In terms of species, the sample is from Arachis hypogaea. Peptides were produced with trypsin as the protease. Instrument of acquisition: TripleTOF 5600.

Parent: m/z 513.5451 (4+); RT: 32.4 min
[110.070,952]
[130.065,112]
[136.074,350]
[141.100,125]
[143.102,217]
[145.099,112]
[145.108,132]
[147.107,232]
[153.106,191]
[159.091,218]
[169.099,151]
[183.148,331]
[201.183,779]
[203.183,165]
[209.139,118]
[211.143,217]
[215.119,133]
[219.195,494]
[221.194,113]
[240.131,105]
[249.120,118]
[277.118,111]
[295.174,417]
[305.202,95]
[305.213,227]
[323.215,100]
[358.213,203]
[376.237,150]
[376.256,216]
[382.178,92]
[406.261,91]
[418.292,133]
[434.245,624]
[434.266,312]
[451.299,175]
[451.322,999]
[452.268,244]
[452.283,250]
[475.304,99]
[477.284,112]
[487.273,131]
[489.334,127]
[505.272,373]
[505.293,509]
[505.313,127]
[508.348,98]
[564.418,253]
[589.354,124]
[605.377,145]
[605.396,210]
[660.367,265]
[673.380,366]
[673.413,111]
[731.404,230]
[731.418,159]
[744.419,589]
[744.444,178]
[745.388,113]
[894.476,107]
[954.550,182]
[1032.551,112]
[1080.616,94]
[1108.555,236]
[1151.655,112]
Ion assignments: 451.32 [y1] | 505.29 [b2] | 673.38 [b4] | 744.42 [b5] | 954.55 [b7] | 487.27 [b2-H2O] | 406.26 [a1] | 305.21 [cleaved tag]
Assignment: (+304.21)-EAPAAPLFEAGELK(+304.21), very likely
Molecular formula: C80[13C]14H151N21[15N]2O27
Calculated mass: 2050.1560 Da
Precursor error: -2.3 ppm
Matched intensity: 21%
Backbone bonds with an ion: 5 of 13